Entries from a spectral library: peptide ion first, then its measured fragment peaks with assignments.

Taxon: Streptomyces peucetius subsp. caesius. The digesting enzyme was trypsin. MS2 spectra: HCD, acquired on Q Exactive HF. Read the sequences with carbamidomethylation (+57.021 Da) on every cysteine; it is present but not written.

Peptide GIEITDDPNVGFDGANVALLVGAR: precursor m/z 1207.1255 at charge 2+
171.11 342 b2
175.12 140 y1
197.13 73 int(IT-H2O)
212.10 173 int(PN)
215.14 126 int(IT)
243.13 50 int(IE)
300.16 444 b3
303.18 363 y3
311.17 122 int(PNV)
326.17 93
332.11 101 int(TDD)
401.21 55
402.25 217 y4
413.24 69 b4
445.19 69 int(ITDD)
514.29 53 b5
515.33 218 y5
574.24 47
613.25 44
628.42 146 y6
642.28 63
699.45 214 y7
726.33 54 b7-H2O
744.34 49 b7
798.52 63 y8
835.46 57 y17++
912.57 114 y9
1040.62 442 y11
1054.51 57 b10
1155.65 248 y12
1302.72 176 y13
1359.74 999 y14
1458.81 146 y15
1572.86 71 y16
1652.88 41 y17-NH3
1669.90 633 y17
1784.93 77 y18
1899.98 68 y19
1900.95 65
2001.01 66 y20
Assignment confidence: secure

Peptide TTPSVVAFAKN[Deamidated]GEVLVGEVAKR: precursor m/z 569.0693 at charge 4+
157.10 460 int(VG)
157.13 192
167.08 172
173.13 283
175.11 230 a2
175.12 355 y1
185.09 245 b2-H2O
185.13 113
185.17 142
187.07 121 int(GE)
197.13 134
201.12 171
203.10 277 b2
221.13 180
240.13 111
258.15 114
266.15 314 int(PSV-H2O)
267.15 151
276.15 111
284.16 240 int(PSV)
295.14 130
374.25 169 y3
379.73 147 y7++
383.23 155 int(PSVV)
473.32 230 y4
518.80 114
599.35 149
601.33 121 int(PSVVAF)
602.36 153 y5
659.38 999 y6
690.40 354
691.39 279 y13-H2O++
758.45 410 y7
809.44 107 y15++
845.47 168
871.53 203 y8
888.49 146
894.51 124 y17++
936.48 145
1271.67 121 y12
Assignment confidence: probable